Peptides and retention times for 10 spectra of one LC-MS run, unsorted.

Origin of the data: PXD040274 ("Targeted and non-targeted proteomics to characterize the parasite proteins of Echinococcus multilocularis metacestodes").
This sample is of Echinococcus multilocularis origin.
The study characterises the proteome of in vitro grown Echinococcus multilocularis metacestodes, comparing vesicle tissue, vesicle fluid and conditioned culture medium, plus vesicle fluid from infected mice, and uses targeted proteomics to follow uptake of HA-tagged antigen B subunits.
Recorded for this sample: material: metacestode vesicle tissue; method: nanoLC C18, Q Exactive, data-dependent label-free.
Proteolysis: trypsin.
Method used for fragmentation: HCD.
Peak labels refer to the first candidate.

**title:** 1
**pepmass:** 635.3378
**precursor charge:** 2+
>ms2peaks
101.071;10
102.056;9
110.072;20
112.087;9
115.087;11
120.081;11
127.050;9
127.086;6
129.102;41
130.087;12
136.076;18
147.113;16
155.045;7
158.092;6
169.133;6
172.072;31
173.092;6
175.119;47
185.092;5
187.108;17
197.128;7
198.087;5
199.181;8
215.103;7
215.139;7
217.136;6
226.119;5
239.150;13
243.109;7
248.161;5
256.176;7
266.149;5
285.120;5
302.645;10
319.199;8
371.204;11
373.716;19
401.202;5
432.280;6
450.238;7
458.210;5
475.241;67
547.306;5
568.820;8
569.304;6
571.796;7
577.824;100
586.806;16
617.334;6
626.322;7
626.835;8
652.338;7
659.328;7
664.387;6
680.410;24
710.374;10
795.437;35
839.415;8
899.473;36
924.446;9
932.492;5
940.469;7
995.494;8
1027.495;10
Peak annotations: 175.12 is y1 | 475.24 is y3 | 899.47 is y7 | 450.24 is y7^2+ | 577.82 is y9^2+ | 215.10 is b2 | 371.20 is b3 | 680.41 is b6 | 795.44 is b7 | 932.49 is b8 | 158.09 is y1-17 | 458.21 is y3-17 | 568.82 is y9-18^2+ | 187.11 is a2 | 169.13 is internal-PV-28 | 197.13 is internal-PV | 256.18 is internal-VR | 110.07 is imm. H | 112.09 is imm. R-17 | 136.08 is imm. Y
ID: DVRPVLDHYR (prob. 99%)
Likely co-fragmented peptide: GNASTEYDLTAK, charge 2, m/z 635.30; its peaks: 147.11 is y1 | 172.07 is b2 | 243.11 is b3 | 319.20 is y3 | 432.28 is y4 | 547.31 is y5 | 710.37 is y6 | 839.42 is y7 | 1027.50 is y9
Elution time: 20.4 minutes

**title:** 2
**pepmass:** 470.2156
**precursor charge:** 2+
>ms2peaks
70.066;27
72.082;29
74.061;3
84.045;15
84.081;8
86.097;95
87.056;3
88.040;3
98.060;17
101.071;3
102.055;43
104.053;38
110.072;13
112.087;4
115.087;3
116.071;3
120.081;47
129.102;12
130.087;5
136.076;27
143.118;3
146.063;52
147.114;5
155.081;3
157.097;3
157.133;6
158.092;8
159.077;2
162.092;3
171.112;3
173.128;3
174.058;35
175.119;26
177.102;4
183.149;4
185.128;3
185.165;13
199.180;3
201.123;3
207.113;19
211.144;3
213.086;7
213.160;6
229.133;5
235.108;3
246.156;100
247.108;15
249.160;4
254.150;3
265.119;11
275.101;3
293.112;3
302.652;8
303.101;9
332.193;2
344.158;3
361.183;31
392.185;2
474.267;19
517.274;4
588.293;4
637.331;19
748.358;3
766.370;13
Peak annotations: 175.12 is y1 | 246.16 is y2 | 361.18 is y3 | 474.27 is y4 | 637.33 is y5 | 766.37 is y6 | 174.06 is b1 | 303.10 is b2 | 158.09 is y1-17 | 229.13 is y2-17 | 344.16 is y3-17 | 748.36 is y6-18 | 146.06 is a1 | 265.12 is internal-EY-28 | 275.10 is internal-EY-18 | 293.11 is internal-EY | 392.19 is internal-YLD | 84.05 is imm. E-18 | 86.10 is imm. L/I | 88.04 is imm. D | 102.06 is imm. E | 104.05 is imm. M | 112.09 is imm. R-17 | 136.08 is imm. Y
ID: (ac)-MEYLDAR (prob. 99%)
Elution time: 34.3 minutes

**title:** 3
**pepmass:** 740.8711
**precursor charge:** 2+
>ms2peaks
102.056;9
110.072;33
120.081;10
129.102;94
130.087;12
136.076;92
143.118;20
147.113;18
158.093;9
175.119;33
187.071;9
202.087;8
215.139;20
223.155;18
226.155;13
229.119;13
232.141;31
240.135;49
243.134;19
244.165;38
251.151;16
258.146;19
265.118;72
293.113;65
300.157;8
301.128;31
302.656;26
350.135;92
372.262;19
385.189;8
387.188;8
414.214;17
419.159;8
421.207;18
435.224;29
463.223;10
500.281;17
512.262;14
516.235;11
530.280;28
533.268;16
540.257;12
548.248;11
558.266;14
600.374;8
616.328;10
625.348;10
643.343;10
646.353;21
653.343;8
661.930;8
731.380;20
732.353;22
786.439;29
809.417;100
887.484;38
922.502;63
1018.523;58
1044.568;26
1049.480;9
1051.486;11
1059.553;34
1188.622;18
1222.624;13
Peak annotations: 147.11 is y1 | 244.17 is y2 | 372.26 is y3 | 600.37 is y5 | 786.44 is y7 | 887.48 is y8 | 1018.52 is y9 | 1188.62 is y11 | 293.11 is b2 | 350.14 is b3 | 463.22 is b4 | 129.10 is y1-18 | 130.09 is y1-17 | 226.16 is y2-18 | 265.12 is a2 | 435.22 is a4 | 732.35 is p-17^2+ | 300.16 is internal-EGI | 387.19 is internal-TGEV | 419.16 is internal-MTGE | 102.06 is imm. E | 136.08 is imm. Y
ID: YEGIMTGEVEKPK (prob. 99%)
Elution time: 22.4 minutes

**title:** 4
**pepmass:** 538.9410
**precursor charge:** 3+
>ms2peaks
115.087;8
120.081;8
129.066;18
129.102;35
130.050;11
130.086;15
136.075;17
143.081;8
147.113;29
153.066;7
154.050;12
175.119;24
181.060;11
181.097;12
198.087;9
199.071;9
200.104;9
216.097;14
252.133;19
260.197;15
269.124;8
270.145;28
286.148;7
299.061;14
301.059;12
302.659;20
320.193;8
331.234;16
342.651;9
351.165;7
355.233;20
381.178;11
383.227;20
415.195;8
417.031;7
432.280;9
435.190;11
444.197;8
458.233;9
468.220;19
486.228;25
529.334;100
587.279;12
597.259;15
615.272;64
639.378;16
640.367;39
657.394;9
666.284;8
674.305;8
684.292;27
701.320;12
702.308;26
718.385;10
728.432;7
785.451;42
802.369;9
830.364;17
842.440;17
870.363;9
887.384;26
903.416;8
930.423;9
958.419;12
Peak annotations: 147.11 is y1 | 260.20 is y2 | 331.23 is y3 | 432.28 is y4 | 529.33 is y5 | 657.39 is y6 | 728.43 is y7 | 785.45 is y8 | 286.15 is b2 | 415.20 is b3 | 486.23 is b4 | 615.27 is b5 | 702.31 is b6 | 830.36 is b7 | 887.38 is b8 | 444.20 is b8^2+ | 958.42 is b9 | 129.10 is y1-18 | 130.09 is y1-17 | 639.38 is y6-18 | 640.37 is y6-17 | 320.19 is y6-18^2+ | 269.12 is b2-17 | 468.22 is b4-18 | 597.26 is b5-18 | 684.29 is b6-18 | 342.65 is b6-18^2+ | 870.36 is b8-17 | 435.19 is b8-18^2+ | 458.23 is a4 | 587.28 is a5 | 674.31 is a6 | 802.37 is a7 | 930.42 is a9 | 129.07 is internal-GA | 198.09 is internal-SQ-18 | 200.10 is internal-AQ | 216.10 is internal-SQ | 252.13 is internal-PTA-18 | 270.15 is internal-PTA | 383.23 is internal-PTAI
ID: EREAESQGAQPTAIK (prob. 99%)
Elution time: 15.2 minutes

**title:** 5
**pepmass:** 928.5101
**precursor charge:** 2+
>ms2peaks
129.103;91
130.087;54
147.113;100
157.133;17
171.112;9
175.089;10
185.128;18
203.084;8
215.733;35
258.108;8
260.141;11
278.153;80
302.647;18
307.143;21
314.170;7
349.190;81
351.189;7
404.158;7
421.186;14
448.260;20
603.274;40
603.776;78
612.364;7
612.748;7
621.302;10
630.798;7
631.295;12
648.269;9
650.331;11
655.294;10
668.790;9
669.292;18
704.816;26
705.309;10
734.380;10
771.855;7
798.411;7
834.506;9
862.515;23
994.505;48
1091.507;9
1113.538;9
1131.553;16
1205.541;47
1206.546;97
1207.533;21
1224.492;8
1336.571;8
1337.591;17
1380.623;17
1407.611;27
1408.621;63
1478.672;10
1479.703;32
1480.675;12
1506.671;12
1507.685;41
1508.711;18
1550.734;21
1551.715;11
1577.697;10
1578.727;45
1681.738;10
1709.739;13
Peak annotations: 147.11 is y1 | 307.14 is y2 | 421.19 is y3 | 621.30 is y5 | 734.38 is y6 | 994.51 is y8 | 1131.55 is y9 | 862.52 is b7 | 129.10 is y1-18 | 130.09 is y1-17 | 404.16 is y3-17
ID: IKEQLLHPYLSLNC(cam)K (prob. 99%)
Likely co-fragmented peptide: LAEQAERYEDMAVAMK, charge 2, m/z 927.94; its peaks: 185.13 is b2 | 278.15 is y2 | 314.17 is b3 | 349.19 is y3 | 448.26 is y4 | 798.41 is b7 | 1205.54 is b10 | 1407.61 is b12
Elution time: 29.9 minutes

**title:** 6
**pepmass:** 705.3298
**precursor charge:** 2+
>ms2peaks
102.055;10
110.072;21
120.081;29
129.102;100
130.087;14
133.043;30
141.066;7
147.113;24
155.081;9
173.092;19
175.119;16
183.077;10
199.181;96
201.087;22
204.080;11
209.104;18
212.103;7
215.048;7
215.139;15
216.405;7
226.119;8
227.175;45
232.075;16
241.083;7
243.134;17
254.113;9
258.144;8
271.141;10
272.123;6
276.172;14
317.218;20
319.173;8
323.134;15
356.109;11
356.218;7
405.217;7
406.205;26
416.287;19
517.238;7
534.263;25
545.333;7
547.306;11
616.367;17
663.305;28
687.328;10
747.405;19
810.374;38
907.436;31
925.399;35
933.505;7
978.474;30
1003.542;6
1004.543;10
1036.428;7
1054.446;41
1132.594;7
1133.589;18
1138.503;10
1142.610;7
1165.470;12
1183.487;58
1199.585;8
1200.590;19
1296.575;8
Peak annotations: 175.12 is y1 | 319.17 is y3 | 406.21 is y4 | 534.26 is y5 | 663.31 is y6 | 810.37 is y7 | 925.40 is y8 | 1054.45 is y9 | 1183.49 is y10 | 1296.58 is y11 | 227.18 is b2 | 356.22 is b3 | 517.24 is y5-17 | 1036.43 is y9-18 | 1165.47 is y10-18 | 199.18 is a2 | 215.14 is internal-LE-28 | 243.13 is internal-LE | 102.06 is imm. E | 120.08 is imm. F
ID: LLEEDFEQSSGR (prob. 99%)
Elution time: 25.9 minutes

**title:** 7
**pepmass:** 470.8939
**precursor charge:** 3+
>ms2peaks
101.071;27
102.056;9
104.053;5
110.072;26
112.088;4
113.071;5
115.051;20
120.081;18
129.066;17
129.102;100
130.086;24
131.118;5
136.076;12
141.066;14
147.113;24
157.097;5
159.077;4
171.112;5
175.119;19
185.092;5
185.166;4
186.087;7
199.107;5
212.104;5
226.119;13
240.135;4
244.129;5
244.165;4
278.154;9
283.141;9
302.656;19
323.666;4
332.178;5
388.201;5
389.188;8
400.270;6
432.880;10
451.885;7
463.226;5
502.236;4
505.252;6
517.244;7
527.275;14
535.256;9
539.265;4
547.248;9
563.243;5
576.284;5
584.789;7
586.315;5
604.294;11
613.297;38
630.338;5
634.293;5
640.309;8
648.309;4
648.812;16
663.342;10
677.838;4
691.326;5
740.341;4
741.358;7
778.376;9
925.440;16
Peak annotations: 147.11 is y1 | 278.15 is y2 | 535.26 is y4 | 663.34 is y5 | 332.18 is y5^2+ | 778.38 is y6 | 925.44 is y7 | 463.23 is y7^2+ | 527.28 is y8^2+ | 584.79 is y9^2+ | 613.30 is y10^2+ | 648.81 is y11^2+ | 432.88 is y11^3+ | 451.89 is y12^3+ | 115.05 is b2 | 186.09 is b3 | 129.10 is y1-18 | 130.09 is y1-17 | 388.20 is y3-18 | 389.19 is y3-17 | 517.24 is y4-18 | 323.67 is y5-17^2+ | 604.29 is y10-18^2+ | 640.31 is y11-17^2+ | 101.07 is imm. Q | 102.06 is imm. E | 104.05 is imm. M | 120.08 is imm. F
ID: GGAGDKFDKEQMK (prob. 99%)
Elution time: 14.9 minutes

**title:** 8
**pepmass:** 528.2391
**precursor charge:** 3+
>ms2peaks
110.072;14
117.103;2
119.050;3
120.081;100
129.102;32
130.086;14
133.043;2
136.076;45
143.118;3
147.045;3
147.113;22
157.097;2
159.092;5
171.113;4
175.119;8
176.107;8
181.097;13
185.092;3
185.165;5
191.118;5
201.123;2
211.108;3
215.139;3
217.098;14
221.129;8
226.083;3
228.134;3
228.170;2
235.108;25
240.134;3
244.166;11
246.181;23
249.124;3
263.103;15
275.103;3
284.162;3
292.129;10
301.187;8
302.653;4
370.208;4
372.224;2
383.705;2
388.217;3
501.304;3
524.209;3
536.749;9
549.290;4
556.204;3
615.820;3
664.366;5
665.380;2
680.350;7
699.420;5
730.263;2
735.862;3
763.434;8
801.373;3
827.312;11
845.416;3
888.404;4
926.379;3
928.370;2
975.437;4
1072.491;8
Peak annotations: 147.11 is y1 | 246.18 is y2 | 549.29 is y5 | 801.37 is y7 | 888.40 is y8 | 975.44 is y9 | 1072.49 is y10 | 536.75 is y10^2+ | 263.10 is b2 | 129.10 is y1-18 | 130.09 is y1-17 | 228.17 is y2-18 | 235.11 is a2 | 157.10 is internal-PS-28 | 185.09 is internal-PS | 221.13 is internal-FT-28 | 249.12 is internal-FT | 524.21 is internal-PSSHD | 110.07 is imm. H | 120.08 is imm. F
ID: FDFTPSSHDSTDVK (prob. 99%)
Elution time: 24.0 minutes

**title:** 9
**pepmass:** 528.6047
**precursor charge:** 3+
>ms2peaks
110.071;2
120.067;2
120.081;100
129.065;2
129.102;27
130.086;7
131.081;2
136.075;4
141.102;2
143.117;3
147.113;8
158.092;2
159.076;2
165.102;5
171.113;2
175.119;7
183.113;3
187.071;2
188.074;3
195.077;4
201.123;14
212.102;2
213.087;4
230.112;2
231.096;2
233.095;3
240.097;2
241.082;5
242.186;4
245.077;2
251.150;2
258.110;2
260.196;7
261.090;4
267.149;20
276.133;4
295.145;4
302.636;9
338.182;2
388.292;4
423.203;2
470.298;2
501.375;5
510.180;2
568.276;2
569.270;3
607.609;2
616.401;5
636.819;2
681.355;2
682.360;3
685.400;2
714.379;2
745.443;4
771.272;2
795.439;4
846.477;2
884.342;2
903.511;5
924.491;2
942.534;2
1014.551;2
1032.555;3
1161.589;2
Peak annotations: 147.11 is y1 | 260.20 is y2 | 388.29 is y3 | 501.38 is y4 | 616.40 is y5 | 745.44 is y6 | 903.51 is y8 | 1032.56 is y9 | 1161.59 is y10 | 295.15 is b2 | 423.20 is b3 | 129.10 is y1-18 | 130.09 is y1-17 | 242.19 is y2-18 | 1014.55 is y9-18 | 636.82 is y11-17^2+ | 267.15 is a2 | 131.08 is internal-GT-28 | 159.08 is internal-GT | 187.07 is internal-EG | 213.09 is internal-TE-18 | 230.11 is internal-QE-28 | 231.10 is internal-TE | 240.10 is internal-QE-18 | 245.08 is internal-ED | 258.11 is internal-QE | 276.13 is internal-FQ | 470.30 is internal-DLKL | 120.08 is imm. F
ID: FFQEEGTEDLKLK (prob. 99%)
Elution time: 28.2 minutes

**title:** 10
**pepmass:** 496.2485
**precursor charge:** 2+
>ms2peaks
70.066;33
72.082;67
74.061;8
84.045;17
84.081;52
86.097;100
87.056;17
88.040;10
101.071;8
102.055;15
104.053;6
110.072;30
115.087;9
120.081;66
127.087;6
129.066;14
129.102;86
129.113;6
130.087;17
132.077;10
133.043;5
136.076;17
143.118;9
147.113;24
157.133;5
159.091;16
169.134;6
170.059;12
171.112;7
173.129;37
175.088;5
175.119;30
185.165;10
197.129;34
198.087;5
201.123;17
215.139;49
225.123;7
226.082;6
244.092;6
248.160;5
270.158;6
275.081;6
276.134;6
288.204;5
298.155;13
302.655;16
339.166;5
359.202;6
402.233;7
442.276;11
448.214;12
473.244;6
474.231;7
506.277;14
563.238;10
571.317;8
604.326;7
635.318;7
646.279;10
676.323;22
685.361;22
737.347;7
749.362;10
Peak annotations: 175.12 is y1 | 288.20 is y2 | 506.28 is y4 | 635.32 is y5 | 749.36 is y6 | 442.28 is y4-64 | 571.32 is y5-64 | 685.36 is y6-64 | 225.12 is b2-18 | 339.17 is b3-18 | 102.06 is a1 | 215.14 is a2 | 84.05 is imm. E-18 | 86.10 is imm. L/I | 87.06 is imm. N | 104.05 is imm. M | 129.11 is imm. R
ID: EINEAM(ox)LR (prob. 99%)
Likely co-fragmented peptide: AGFAGDDSPR, charge 2, m/z 496.73; its peaks: 129.07 is b2 | 276.13 is b3 | 359.20 is y3 | 474.23 is y4 | 646.28 is y6
Elution time: 18.6 minutes